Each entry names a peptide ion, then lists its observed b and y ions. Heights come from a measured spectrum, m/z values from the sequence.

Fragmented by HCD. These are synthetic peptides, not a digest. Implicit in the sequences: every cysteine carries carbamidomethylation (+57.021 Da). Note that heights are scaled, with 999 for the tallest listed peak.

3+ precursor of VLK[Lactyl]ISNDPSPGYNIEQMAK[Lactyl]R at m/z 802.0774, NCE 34
mz 175.119 abund 851 (y_1+)
mz 375.235 abund 183 (y_2+)
mz 413.276 abund 703 (b_3+)
mz 446.272 abund 287 (y_3+)
mz 526.360 abund 121 (b_4+)
mz 577.313 abund 219 (y_4+)
mz 689.843 abund 358 (y_11++)
mz 705.371 abund 513 (y_5+)
mz 834.414 abund 999 (y_6+)
mz 842.462 abund 177 (b_7+)
mz 947.498 abund 370 (y_7+)
mz 1061.541 abund 404 (y_8+)
mz 1224.604 abund 121 (y_9+)
mz 1281.626 abund 103 (y_10+)
mz 1378.678 abund 342 (y_11+)

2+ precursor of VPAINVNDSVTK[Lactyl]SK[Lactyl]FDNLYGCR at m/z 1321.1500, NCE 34
mz 175.119 abund 380 (y_1+)
mz 197.128 abund 642 (b_2+)
mz 268.166 abund 999 (b_3+)
mz 381.250 abund 289 (b_4+)
mz 392.171 abund 81 (y_3+)
mz 495.293 abund 861 (b_5+)
mz 594.361 abund 132 (b_6+)
mz 708.404 abund 103 (b_7+)
mz 823.431 abund 115 (b_8+)
mz 910.463 abund 75 (b_9+)

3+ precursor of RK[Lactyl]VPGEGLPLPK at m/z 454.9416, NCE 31
mz 147.113 abund 55 (y_1+)
mz 179.116 abund 9 (b_2++)
mz 227.655 abund 9 (y_4++)
mz 244.166 abund 50 (y_2+)
mz 305.687 abund 10 (b_5++)
mz 357.224 abund 11 (b_2+)
mz 370.208 abund 22 (b_6++)
mz 398.719 abund 5 (b_7++)
mz 405.740 abund 8 (y_8++)
mz 454.266 abund 999 (y_9++)
mz 455.261 abund 910 (b_8++)
mz 456.293 abund 36 (b_3+)
mz 553.346 abund 3 (b_4+)
mz 610.367 abund 8 (b_5+)
mz 624.408 abund 13 (y_6+)
mz 739.410 abund 51 (b_6+)
mz 753.451 abund 5 (y_7+)
mz 796.431 abund 40 (b_7+)
mz 810.472 abund 16 (y_8+)
mz 907.525 abund 1 (y_9+)

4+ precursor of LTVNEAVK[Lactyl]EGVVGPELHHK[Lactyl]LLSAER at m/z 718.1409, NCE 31
mz 175.119 abund 395 (y_1+)
mz 215.139 abund 100 (b_2+)
mz 304.162 abund 122 (y_2+)
mz 314.207 abund 67 (b_3+)
mz 375.199 abund 36 (y_3+)
mz 428.250 abund 100 (b_4+)
mz 462.231 abund 105 (y_4+)
mz 501.276 abund 73 (y_12+++)
mz 513.291 abund 222 (y_8++)
mz 520.283 abund 168 (y_13+++)
mz 557.293 abund 151 (b_5+)
mz 575.315 abund 154 (y_5+)
mz 581.820 abund 97 (y_9++)
mz 638.362 abund 220 (y_10++)
mz 656.361 abund 46 (b_12++)
mz 661.350 abund 76 (b_18+++)
mz 688.399 abund 163 (y_6+)
mz 702.883 abund 33 (y_11++)
mz 727.398 abund 63 (b_7+)
mz 733.398 abund 10 (b_14++)
mz 751.410 abund 209 (y_12++)
mz 779.920 abund 999 (y_13++)
mz 829.455 abund 545 (y_14++)
mz 878.989 abund 190 (y_15++)
mz 888.515 abund 102 (y_7+)
mz 907.500 abund 468 (y_16++)
mz 927.515 abund 35 (b_8+)
mz 972.021 abund 229 (y_17++)
mz 1025.574 abund 143 (y_8+)
mz 1072.079 abund 71 (y_18++)
mz 1091.579 abund 33 (b_19++)
mz 1113.579 abund 60 (b_10+)
mz 1162.633 abund 40 (y_9+)
mz 1278.674 abund 26 (y_22++)
mz 1404.759 abund 19 (y_11+)

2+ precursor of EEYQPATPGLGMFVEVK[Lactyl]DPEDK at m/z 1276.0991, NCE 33
mz 147.113 abund 59 (y_1+)
mz 259.092 abund 495 (b_2+)
mz 262.140 abund 185 (y_2+)
mz 422.156 abund 115 (b_3+)
mz 488.235 abund 999 (y_4+)
mz 550.214 abund 90 (b_4+)
mz 603.262 abund 133 (y_5+)
mz 718.304 abund 45 (b_6+)
mz 803.378 abund 223 (y_6+)
mz 819.352 abund 82 (b_7+)
mz 866.927 abund 162 (y_15++)
mz 902.447 abund 167 (y_7+)
mz 1001.496 abund 64 (y_18++)
mz 1031.489 abund 252 (y_8+)
mz 1032.485 abund 89 (b_18++)
mz 1130.558 abund 180 (y_9+)
mz 1277.626 abund 118 (y_10+)
mz 1408.667 abund 64 (y_11+)
mz 1465.688 abund 209 (y_12+)
mz 1635.793 abund 67 (y_14+)
mz 1732.846 abund 452 (y_15+)

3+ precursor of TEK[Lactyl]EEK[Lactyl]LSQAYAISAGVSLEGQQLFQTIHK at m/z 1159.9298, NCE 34
mz 147.113 abund 291 (y_1+)
mz 231.098 abund 338 (b_2+)
mz 284.172 abund 739 (y_2+)
mz 387.219 abund 215 (y_6++)
mz 431.214 abund 999 (b_3+)
mz 498.303 abund 553 (y_4+)
mz 560.256 abund 539 (b_4+)
mz 626.362 abund 405 (y_5+)
mz 644.817 abund 216 (b_10++)
mz 689.299 abund 194 (b_5+)
mz 773.430 abund 394 (y_6+)
mz 886.515 abund 379 (y_7+)
mz 889.415 abund 454 (b_6+)
mz 1002.499 abund 428 (b_7+)
mz 1014.573 abund 321 (y_8+)
mz 1089.531 abund 164 (b_8+)
mz 1095.581 abund 155 (y_20++)
mz 1199.653 abund 897 (y_10+)
mz 1288.627 abund 363 (b_10+)
mz 1328.696 abund 464 (y_11+)
mz 1528.812 abund 720 (y_13+)
mz 1684.902 abund 391 (y_15+)
mz 1842.971 abund 471 (y_17+)

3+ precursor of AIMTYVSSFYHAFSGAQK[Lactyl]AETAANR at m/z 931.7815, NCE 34
mz 175.119 abund 23 (y_1+)
mz 185.128 abund 15 (b_2+)
mz 289.162 abund 1 (y_2+)
mz 316.169 abund 4 (b_3+)
mz 360.199 abund 4 (y_3+)
mz 417.217 abund 4 (b_4+)
mz 431.236 abund 4 (y_4+)
mz 466.743 abund 1 (y_8++)
mz 532.284 abund 8 (y_5+)
mz 661.326 abund 9 (y_6+)
mz 732.363 abund 18 (y_7+)
mz 747.371 abund 3 (y_14++)
mz 815.900 abund 5 (y_15++)
mz 897.432 abund 10 (y_16++)
mz 932.480 abund 999 (y_8+)
mz 970.966 abund 1 (y_17++)
mz 1014.482 abund 1 (y_18++)
mz 1057.998 abund 4 (y_19++)
mz 1060.538 abund 4 (y_9+)
mz 1107.532 abund 3 (y_20++)
mz 1131.575 abund 2 (y_10+)
mz 1188.597 abund 5 (y_11+)
mz 1189.064 abund 2 (y_21++)
mz 1239.588 abund 2 (y_22++)
mz 1275.629 abund 12 (y_12+)
mz 1305.108 abund 1 (y_23++)
mz 1422.697 abund 13 (y_13+)
mz 1493.734 abund 12 (y_14+)
mz 1630.793 abund 5 (y_15+)
mz 1793.857 abund 2 (y_16+)

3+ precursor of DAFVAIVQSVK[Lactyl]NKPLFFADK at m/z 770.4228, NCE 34
mz 147.113 abund 390 (y_1+)
mz 187.071 abund 386 (b_2+)
mz 262.140 abund 130 (y_2+)
mz 333.177 abund 318 (y_3+)
mz 334.140 abund 999 (b_3+)
mz 433.208 abund 269 (b_4+)
mz 480.245 abund 250 (y_4+)
mz 504.245 abund 282 (b_5+)
mz 627.314 abund 128 (y_5+)
mz 640.356 abund 81 (y_10++)
mz 733.406 abund 186 (y_12++)
mz 797.435 abund 170 (y_13++)
mz 837.451 abund 530 (y_7+)
mz 846.970 abund 340 (y_14++)
mz 903.512 abund 177 (y_15++)
mz 939.030 abund 242 (y_16++)
mz 965.545 abund 99 (y_8+)
mz 1079.588 abund 378 (y_9+)
mz 1279.704 abund 325 (y_10+)
mz 1378.773 abund 153 (y_11+)
mz 1465.805 abund 277 (y_12+)
mz 1593.864 abund 84 (y_13+)

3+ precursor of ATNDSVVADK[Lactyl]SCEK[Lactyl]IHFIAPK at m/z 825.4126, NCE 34
mz 147.113 abund 203 (y_1+)
mz 173.092 abund 219 (b_2+)
mz 244.166 abund 999 (y_2+)
mz 287.135 abund 60 (b_3+)
mz 315.203 abund 665 (y_3+)
mz 402.162 abund 150 (b_4+)
mz 428.287 abund 160 (y_4+)
mz 489.194 abund 71 (b_5+)
mz 575.355 abund 229 (y_5+)
mz 588.262 abund 53 (b_6+)
mz 687.331 abund 18 (b_7+)
mz 712.414 abund 350 (y_6+)
mz 825.498 abund 135 (y_7+)
mz 1025.614 abund 125 (y_8+)
mz 1116.036 abund 116 (b_19++)
mz 1154.657 abund 132 (y_9+)
mz 1160.543 abund 44 (b_11+)

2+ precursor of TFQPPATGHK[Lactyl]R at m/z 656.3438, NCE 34
mz 175.119 abund 124 (y_1+)
mz 249.123 abund 141 (b_2+)
mz 335.685 abund 22 (y_5++)
mz 371.204 abund 14 (y_6++)
mz 375.235 abund 58 (y_2+)
mz 377.182 abund 65 (b_3+)
mz 419.730 abund 227 (y_7++)
mz 468.257 abund 661 (y_8++)
mz 512.294 abund 32 (y_3+)
mz 569.315 abund 78 (y_4+)
mz 670.363 abund 95 (y_5+)
mz 741.400 abund 101 (y_6+)
mz 838.453 abund 432 (y_7+)
mz 935.506 abund 999 (y_8+)

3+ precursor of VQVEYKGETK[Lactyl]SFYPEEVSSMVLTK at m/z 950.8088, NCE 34
mz 147.113 abund 104 (y_1+)
mz 228.134 abund 637 (b_2+)
mz 248.160 abund 157 (y_2+)
mz 327.203 abund 158 (b_3+)
mz 361.245 abund 141 (y_3+)
mz 456.245 abund 96 (b_4+)
mz 460.313 abund 108 (y_4+)
mz 591.353 abund 49 (y_5+)
mz 610.316 abund 235 (y_11++)
mz 619.309 abund 62 (b_5+)
mz 661.335 abund 47 (b_11++)
mz 678.385 abund 97 (y_6+)
mz 691.847 abund 48 (y_12++)
mz 765.417 abund 198 (y_7+)
mz 804.425 abund 28 (b_7+)
mz 864.486 abund 131 (y_8+)
mz 929.449 abund 28 (b_15++)
mz 933.468 abund 68 (b_8+)
mz 993.529 abund 196 (y_9+)
mz 993.970 abund 27 (b_16++)
mz 1034.515 abund 56 (b_9+)
mz 1116.559 abund 42 (y_19++)
mz 1122.571 abund 162 (y_10+)
mz 1219.624 abund 999 (y_11+)
mz 1321.663 abund 28 (b_11+)
mz 1382.687 abund 172 (y_12+)
mz 1468.732 abund 58 (b_12+)
mz 1529.756 abund 32 (y_13+)
mz 1616.788 abund 36 (y_14+)
mz 1631.795 abund 34 (b_13+)

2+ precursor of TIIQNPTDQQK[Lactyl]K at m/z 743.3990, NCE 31
mz 147.113 abund 163 (y_1+)
mz 215.139 abund 999 (b_2+)
mz 328.223 abund 204 (b_3+)
mz 347.229 abund 119 (y_2+)
mz 456.282 abund 83 (b_4+)
mz 458.740 abund 105 (y_7++)
mz 475.287 abund 72 (y_3+)
mz 515.762 abund 12 (y_8++)
mz 570.325 abund 81 (b_5+)
mz 579.791 abund 54 (y_9++)
mz 603.346 abund 136 (y_4+)
mz 636.333 abund 32 (y_10++)
mz 718.373 abund 112 (y_5+)
mz 819.421 abund 76 (y_6+)
mz 883.452 abund 4 (b_8+)
mz 916.473 abund 965 (y_7+)
mz 1030.516 abund 533 (y_8+)
mz 1158.575 abund 155 (y_9+)
mz 1271.659 abund 153 (y_10+)

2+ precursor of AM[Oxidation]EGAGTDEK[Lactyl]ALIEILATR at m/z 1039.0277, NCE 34
mz 175.119 abund 283 (y_1+)
mz 219.080 abund 445 (b_2+)
mz 276.167 abund 212 (y_2+)
mz 347.204 abund 437 (y_3+)
mz 348.122 abund 126 (b_3+)
mz 405.144 abund 229 (b_4+)
mz 460.288 abund 525 (y_4+)
mz 476.181 abund 96 (b_5+)
mz 533.202 abund 29 (b_6+)
mz 573.372 abund 407 (y_5+)
mz 634.250 abund 37 (b_7+)
mz 702.414 abund 837 (y_6+)
mz 749.277 abund 28 (b_8+)
mz 815.499 abund 630 (y_7+)
mz 928.583 abund 712 (y_8+)
mz 999.620 abund 999 (y_9+)
mz 1078.436 abund 36 (b_10+)
mz 1149.473 abund 33 (b_11+)
mz 1199.736 abund 540 (y_10+)
mz 1262.557 abund 28 (b_12+)
mz 1328.778 abund 501 (y_11+)
mz 1443.805 abund 587 (y_12+)
mz 1544.853 abund 302 (y_13+)
mz 1601.875 abund 811 (y_14+)
mz 1672.912 abund 181 (y_15+)
mz 1729.933 abund 239 (y_16+)
mz 1858.976 abund 115 (y_17+)